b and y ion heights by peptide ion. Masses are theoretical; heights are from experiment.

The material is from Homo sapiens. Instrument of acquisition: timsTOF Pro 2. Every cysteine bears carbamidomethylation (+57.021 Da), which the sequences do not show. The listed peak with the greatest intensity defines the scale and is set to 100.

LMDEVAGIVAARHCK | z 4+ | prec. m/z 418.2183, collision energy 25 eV
307.143 51 y2
360.159 61 b3
371.693 80 y6^2
421.227 74 y7^2
444.202 32 y3
477.769 99 y8^2
489.201 53 b4
506.279 72 y9^2
541.798 94 y10^2
588.270 46 b5
591.332 100 y11^2
671.341 67 y5
713.367 36 y13^2
716.328 62 b7
742.378 70 y6
829.412 42 b8
841.446 55 y7
1011.552 60 y9

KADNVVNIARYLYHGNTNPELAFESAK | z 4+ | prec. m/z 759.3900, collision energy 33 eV
434.225 70 y4
496.258 84 y9^2
581.293 17 y5
652.330 67 y6
689.336 100 y13^2
760.915 38 b13^2
765.414 29 y7
829.444 97 b14^2
857.955 69 b15^2
991.509 64 y9
1022.522 62 b18^2
1055.521 78 y18^2
1091.040 43 y19^2
1105.552 47 y10

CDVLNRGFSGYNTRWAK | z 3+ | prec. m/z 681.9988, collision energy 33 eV
276.065 30 b2
375.133 26 b3
388.214 36 y6^2
408.195 36 b7^2
469.746 30 y7^2
498.257 19 y8^2
525.245 48 b9^2
560.330 21 y4
643.817 29 y11^2
661.378 14 y5
721.868 31 y12^2
775.421 38 y6
778.889 30 y13^2
815.383 20 b7
820.884 25 b14^2
835.432 100 y14^2
884.966 43 y15^2
938.484 17 y7
942.479 42 y16^2
949.442 37 b16^2
962.451 17 b8
995.506 22 y8
1049.483 20 b9
1082.538 12 y9
1106.505 15 b10
1383.611 16 b12

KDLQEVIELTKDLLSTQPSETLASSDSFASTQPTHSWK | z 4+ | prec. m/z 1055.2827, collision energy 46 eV
571.783 100 y10^2
658.331 83 y5
755.383 56 y6
763.427 22 b13^2
819.969 82 b14^2
883.442 36 y7
925.439 73 y17^2
955.509 80 b8
975.963 74 y18^2
978.038 20 b17^2
1071.522 65 y9
1132.527 97 y21^2
1134.602 79 b20^2
1185.126 85 b21^2
1247.080 74 y23^2
1347.138 49 y25^2

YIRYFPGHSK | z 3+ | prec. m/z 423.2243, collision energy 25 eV
234.145 27 y2
298.663 23 b4^2
371.204 19 y3
372.197 23 b5^2
428.225 78 y4
433.256 87 b3
449.235 30 b7^2
496.259 29 y8^2
517.764 33 b8^2
525.278 92 y5
552.801 100 y9^2
596.319 34 b4
672.346 25 y6
743.388 28 b5
835.410 28 y7
897.462 17 b7

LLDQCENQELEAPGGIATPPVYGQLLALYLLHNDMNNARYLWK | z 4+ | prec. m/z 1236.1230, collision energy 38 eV
1068.046 44 y17^2
1130.478 24 b9
1372.605 37 b11
1443.642 34 b12
1501.789 100 y25^2
1552.313 49 y26^2
1587.832 28 y27^2

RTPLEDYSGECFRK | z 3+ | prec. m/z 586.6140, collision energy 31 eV
258.156 60 b2
299.171 45 b5^2
305.660 39 y4^2
355.209 47 b3
370.181 40 y5^2
398.692 72 y6^2
442.208 55 y7^2
450.282 38 y3
468.293 39 b4
481.733 38 b8^2
510.243 34 b9^2
523.740 44 y8^2
581.253 54 y9^2
597.336 81 b5
610.313 49 y4
712.362 100 b6
739.356 40 y5
796.377 44 y6
801.367 8 y13^2
806.365 34 b13^2
875.426 34 b7
883.409 31 y7
962.458 39 b8
1019.479 45 b9
1046.472 28 y8
1148.522 33 b10
1161.499 9 y9
1403.626 23 y11

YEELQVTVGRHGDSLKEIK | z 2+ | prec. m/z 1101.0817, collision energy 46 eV
422.156 29 b3
717.451 97 y6
832.477 100 y7
1369.686 67 b12
1484.713 71 b13

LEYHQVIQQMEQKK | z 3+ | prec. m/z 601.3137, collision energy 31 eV
243.134 49 b2
275.208 18 y2
336.161 55 b5^2
385.695 71 b6^2
396.208 56 y6^2
403.266 46 y3
406.197 37 b3
460.237 52 y7^2
506.267 40 b8^2
516.779 75 y8^2
532.309 23 y4
543.256 28 b4
566.313 70 y9^2
570.296 46 b9^2
630.342 68 y10^2
635.816 40 b10^2
663.349 33 y5
671.315 58 b5
698.872 66 y11^2
770.383 44 b6
780.404 17 y12^2
791.408 77 y6
844.925 51 y13^2
883.467 72 b7
919.467 100 y7
1011.526 23 b8
1032.551 35 y8
1131.619 52 y9
1139.584 26 b9
1259.678 24 y10
1270.625 28 b10
1399.667 17 b11

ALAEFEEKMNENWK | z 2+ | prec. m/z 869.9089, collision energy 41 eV
256.166 22 b3
385.208 57 b4
447.235 55 y3
661.319 73 b6
690.321 60 y5
790.362 72 b7
821.361 100 y6
949.456 76 y7
1049.497 46 b9
1078.499 26 y8
1207.541 36 y9
1354.610 30 y10
1406.626 57 b12
1483.652 94 y11

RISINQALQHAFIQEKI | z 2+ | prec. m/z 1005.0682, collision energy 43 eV
517.298 64 y4
630.382 47 y5
712.410 18 b6
848.488 27 y7
985.547 100 y8
1024.590 47 b9

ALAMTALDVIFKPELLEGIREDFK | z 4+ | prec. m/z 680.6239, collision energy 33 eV
256.166 69 b3
294.181 63 y2
387.206 50 b4
409.208 47 y3
432.732 100 y7^2
488.254 56 b5
553.796 64 y9^2
559.291 34 b6
610.338 53 y10^2
694.352 47 y5
723.385 30 y12^2
787.433 55 y13^2
807.436 27 y6
860.967 44 y14^2
917.509 95 y15^2
967.043 46 y16^2
993.500 25 y8
1024.557 65 y17^2
1081.099 49 y18^2
1106.584 20 y9
1116.617 22 y19^2
1167.141 61 y20^2
1348.711 37 y11

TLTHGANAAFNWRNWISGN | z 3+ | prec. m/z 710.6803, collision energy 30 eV
277.114 62 y3
576.278 61 y5
766.384 55 b8
777.882 93 b14^2
846.422 48 y7
870.921 91 b15^2
927.463 62 b16^2
970.979 100 b17^2
984.490 48 b10
1032.501 39 y8